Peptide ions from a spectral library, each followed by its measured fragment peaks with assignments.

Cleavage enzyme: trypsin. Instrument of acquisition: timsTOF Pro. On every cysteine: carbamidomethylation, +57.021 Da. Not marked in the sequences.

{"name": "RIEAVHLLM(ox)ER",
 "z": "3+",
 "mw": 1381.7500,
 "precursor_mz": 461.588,
 "mz_values": [251.15,304.16,307.25,311.14,323.20,326.66,332.13,334.17,355.21,361.19,368.72,370.18,371.24,380.17,387.20,396.25,396.74,397.71,399.23,402.75,410.25,411.58,418.20,430.20,432.26,440.59,442.28,453.24,470.27,473.26,483.25,487.23,487.30,500.28,524.32,527.33,530.27,531.28,539.75,541.29,541.34,541.37,542.33,543.29,546.26,551.33,552.31,564.27,564.32,568.35,569.34,596.34,599.36,601.29,613.36,659.36,662.33,662.38,662.41,677.36,678.40,706.39,750.42,751.43],
 "intensity_values": [3,3,3,3,3,3,3,3,4,4,3,10,6,3,11,3,3,3,22,3,3,3,6,5,3,4,32,11,26,3,16,3,3,54,7,6,4,5,3,3,100,4,6,13,4,3,6,13,3,4,92,4,3,3,71,7,5,3,3,10,22,21,9,9],
 "label": ["","y2","","","","","","","","","","","a3","","y3-CH4SO","","","","b3","","b7²⁺","","","","","","a4","b4-NH3","b4","","","","","y4-CH4SO","","","","","","","a5","","","","","b5-H2O","b5-NH3","y4","","","b5","","","","y5-CH4SO","y5-H2O","","","","y5","a6","b6","y6-CH4SO",""]}
Match confidence: 95%

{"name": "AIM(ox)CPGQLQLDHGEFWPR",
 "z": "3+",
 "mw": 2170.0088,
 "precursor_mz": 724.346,
 "mz_values": [225.12,308.07,332.16,332.17,368.23,397.23,421.15,458.25,463.24,472.20,509.31,537.29,560.61,585.29,620.28,634.29,636.30,639.33,642.27,642.81,675.28,679.33,689.85,692.28,699.29,699.35,699.86,704.36,716.65,718.03,737.00,752.40,756.36,780.10,828.47,831.40,875.49,927.43,928.44,951.45,994.47,1043.47,1106.52,1156.55,1156.56,1208.64,1284.61,1357.34,1397.70,1429.78,1509.72,1525.75,1581.76,1627.62,1661.80,1679.82,1822.83,1839.85,1839.86,1986.89,1986.92,2026.87,2107.00,2154.03],
 "intensity_values": [3,4,2,5,5,2,2,2,2,2,2,3,5,2,2,3,5,2,3,3,5,2,2,3,3,3,3,4,2,3,2,3,3,2,4,7,3,7,21,4,2,8,4,6,5,8,7,4,4,4,5,9,22,2,17,100,6,33,21,20,11,6,7,4],
 "label": ["","int M(ox)C","","b3","","","int IM(ox)C","y3","","","","","","","","y10-NH3²⁺","","","","y10²⁺","","","","","","y11²⁺","","","","","","","","","","y14-H2O²⁺","","","y7","","","y8","","","y9","","y10","","y11","","","y12","","","y14-H2O","y14","y15-NH3","","y15","y16","","","",""]}
Match confidence: 99%

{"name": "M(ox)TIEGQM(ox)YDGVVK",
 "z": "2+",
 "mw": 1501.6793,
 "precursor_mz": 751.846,
 "mz_values": [298.17,317.15,344.16,355.16,357.22,362.18,385.17,402.27,458.27,473.20,478.24,491.21,540.20,548.25,559.74,562.26,566.24,571.76,579.72,623.30,627.80,630.78,637.32,667.31,668.30,669.82,671.30,672.25,674.30,675.95,676.29,678.33,680.36,687.82,697.83,703.31,711.34,715.35,730.85,732.34,739.35,742.33,743.87,744.83,753.78,763.40,819.33,827.39,865.41,866.35,896.35,907.37,948.47,955.46,967.42,1012.47,1059.51,1077.51,1141.52,1254.60,1438.68,1484.67,1486.68,1502.67],
 "intensity_values": [3,2,4,3,3,8,2,2,2,4,2,7,2,2,2,6,2,3,2,2,7,2,4,2,3,3,2,2,3,2,3,2,7,2,2,3,4,2,2,4,2,3,2,4,3,3,3,4,6,2,2,2,2,3,6,25,2,10,23,13,24,26,17,100],
 "label": ["b3-CH4SO","","b3-H2O","","","b3","","y4","","b4-H2O","","b4","","b5","","y10-H2O²⁺","","","","","y11²⁺","","","","","y12-NH3²⁺","","","","","b6","y12²⁺","y6","","","","","","","","","","","","","y7-CH4SO","","y7","","","","","","y8","","y9","","y10-CH4SO","y10","y11","","","",""]}
Match confidence: 99%

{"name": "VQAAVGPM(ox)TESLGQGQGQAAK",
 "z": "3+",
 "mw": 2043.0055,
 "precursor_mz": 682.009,
 "mz_values": [228.13,289.18,299.17,328.13,370.21,385.15,403.16,410.20,417.24,436.22,441.28,469.28,474.27,484.22,526.30,532.21,537.21,538.25,549.22,583.22,585.29,601.23,602.32,619.24,623.35,626.29,627.29,631.28,659.34,668.32,696.30,751.36,756.37,769.38,770.37,771.34,771.36,780.37,787.40,789.34,793.35,809.38,827.40,835.40,842.38,844.42,853.41,871.43,957.51,967.50,1000.47,1044.54,1069.49,1087.50,1174.58,1274.63,1423.66,1455.65,1467.66,1482.69,1503.73,1517.71,1575.74,1674.82],
 "intensity_values": [6,5,7,4,17,4,5,4,4,4,4,19,10,4,16,11,3,4,5,4,8,7,7,7,4,4,7,5,44,4,4,11,5,14,20,4,4,5,18,5,5,8,18,4,5,100,8,8,20,4,4,37,7,7,4,11,5,6,4,5,4,13,10,5],
 "label": ["b2","y3","b3","","b4","","int GPM(ox)T","","y4","","a5","b5","y5","","b6","","","","","","y6-NH3","","y6","","b7","","","","y7","","","","","","b8","","","","y8","","","","y9-NH3","","","y9","b9-H2O","b9","y10","","b10","y11","b11-H2O","b11","","y13","","","","","","","y16","y17"]}
Match confidence: 99%

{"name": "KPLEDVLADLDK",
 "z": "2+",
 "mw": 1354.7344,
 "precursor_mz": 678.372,
 "mz_values": [262.14,314.13,339.24,375.22,419.24,439.22,455.21,468.28,490.25,510.25,516.25,526.29,529.78,533.28,547.29,554.29,561.29,564.31,565.29,569.30,583.31,595.34,634.85,640.36,646.37,647.36,656.35,663.37,664.87,674.37,682.38,712.37,729.40,738.40,757.40,773.44,795.46,797.45,842.49,853.42,866.50,888.47,893.48,943.53,963.51,981.52,1008.55,1017.51,1058.56,1094.61,1130.59,1137.60,1155.61,1196.65,1208.64,1209.63,1214.64,1227.64,1268.70,1320.72,1337.72,1355.74,2017.07],
 "intensity_values": [3,2,2,5,1,1,4,1,4,2,1,2,3,2,1,3,3,4,1,6,2,1,2,2,9,1,3,1,1,3,3,9,6,1,3,3,3,1,8,2,2,4,3,12,2,8,2,7,9,2,4,7,75,2,1,3,1,25,4,2,19,100,1],
 "label": ["y2","","b3","y3","","","int PLED","b4","y4","","","","","","","","y5","","","","b5","","","","","","","","","y6","b6","","","","","y7","b7","","","","b8","y8","","","b9-H2O","b9","","y9","","b10","y10","","","","","b11","","y11","","","","p",""]}
Match confidence: 99%

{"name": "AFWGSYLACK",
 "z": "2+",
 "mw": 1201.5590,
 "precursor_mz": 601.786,
 "mz_values": [249.16,251.10,289.13,290.10,290.11,296.10,300.09,306.16,307.14,308.12,331.14,348.19,378.18,391.18,393.21,402.18,403.20,421.21,431.17,435.22,441.71,444.22,449.18,459.17,462.21,463.22,464.25,466.21,474.24,475.21,476.16,476.18,491.26,492.22,492.24,494.20,503.21,534.27,561.28,562.26,565.24,579.29,589.27,590.26,607.28,632.32,633.30,634.27,652.27,654.33,660.31,661.29,678.33,707.37,723.35,741.36,780.37,782.36,798.38,798.41,931.41,967.43,983.48,984.46],
 "intensity_values": [2,2,3,2,6,1,1,2,18,6,1,3,23,2,2,3,2,9,2,5,2,2,3,2,3,1,9,5,5,6,3,4,27,1,7,2,2,2,3,3,2,6,2,5,3,2,2,4,4,23,2,2,4,2,3,32,5,2,100,3,4,25,7,41],
 "label": ["","","y2-H2O","","y2-NH3","","","","y2","int GSY","","int YLA","y3","int FWG","","","","int GSYL","","int SYLA","","","","","b4","","","","y4-NH3","","","","y4","","","int WGSY","","","","","","","","","","","","","","y5","","","","","y6-H2O","y6","y7-H2O","","y7","","","y8-NH3","","y8"]}
Match confidence: 99%